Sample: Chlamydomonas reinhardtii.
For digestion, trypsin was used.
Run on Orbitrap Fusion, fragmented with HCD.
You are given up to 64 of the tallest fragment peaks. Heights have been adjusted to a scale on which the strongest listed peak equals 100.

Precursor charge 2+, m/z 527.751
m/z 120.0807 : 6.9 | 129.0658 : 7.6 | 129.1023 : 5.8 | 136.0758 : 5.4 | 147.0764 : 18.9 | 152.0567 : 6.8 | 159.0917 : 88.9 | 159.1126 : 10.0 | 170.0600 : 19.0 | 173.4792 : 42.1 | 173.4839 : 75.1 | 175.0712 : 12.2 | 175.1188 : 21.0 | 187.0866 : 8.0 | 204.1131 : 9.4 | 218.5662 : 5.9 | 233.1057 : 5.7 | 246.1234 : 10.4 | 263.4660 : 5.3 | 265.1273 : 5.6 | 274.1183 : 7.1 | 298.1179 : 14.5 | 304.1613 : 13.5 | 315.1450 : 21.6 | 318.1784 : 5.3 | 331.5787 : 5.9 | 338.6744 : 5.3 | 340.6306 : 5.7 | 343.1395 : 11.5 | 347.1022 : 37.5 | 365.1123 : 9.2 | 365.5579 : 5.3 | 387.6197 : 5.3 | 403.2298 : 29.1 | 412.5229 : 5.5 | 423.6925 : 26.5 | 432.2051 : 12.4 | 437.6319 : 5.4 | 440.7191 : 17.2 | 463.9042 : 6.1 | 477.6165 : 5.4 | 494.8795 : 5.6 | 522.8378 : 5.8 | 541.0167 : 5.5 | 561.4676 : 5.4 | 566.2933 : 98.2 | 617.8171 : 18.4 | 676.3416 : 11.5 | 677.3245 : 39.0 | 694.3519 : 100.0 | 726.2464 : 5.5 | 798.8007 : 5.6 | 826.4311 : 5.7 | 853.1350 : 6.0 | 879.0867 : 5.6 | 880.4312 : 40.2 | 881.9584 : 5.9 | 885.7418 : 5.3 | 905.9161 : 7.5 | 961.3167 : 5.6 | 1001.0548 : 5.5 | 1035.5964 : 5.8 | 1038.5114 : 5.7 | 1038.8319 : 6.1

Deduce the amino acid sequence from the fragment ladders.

Precursor at m/z 527.751 and 2+, hence neutral mass 1053.487 Da.

With water plus a proton (19.018) as the starting point, the y ladder from the C-terminus reads:
y1 175.1188: +156.1010 = R
y2 304.1613: +129.0425 = E
y3 403.2298: +99.0685 = V
y4 566.2933: +163.0635 = Y
y5 694.3519: +128.0586 = Q
y6 880.4312: +186.0793 = W
The gap from the last y ion to the whole peptide (MH+) is 174.06, which corresponds to maybe S + S

Combined: {174.06}WQYVER. These steps give only the mass of each gap.

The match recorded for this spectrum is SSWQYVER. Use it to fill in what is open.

- SS: calculated 174.064, observed 174.06
The peptide's calculated mass is 1053.488 Da.

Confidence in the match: 99%
Annotated peaks:
mz,ion
694.3519,y5+
566.2933,y4+
159.0917,W immonium
880.4312,y6+
677.3245,y5-NH3+
403.2298,y3+
315.1450,int. WQ
175.1188,y1+
147.0764,a2+
440.7191,y6++
304.1613,y2+
432.2051,y6-NH3++
175.0712,b2+
343.1395,b3-H2O+
676.3416,y5-H2O+
246.1234,int. SW-CO
274.1183,int. SW
136.0758,Y immonium
338.6744,y5-H2O++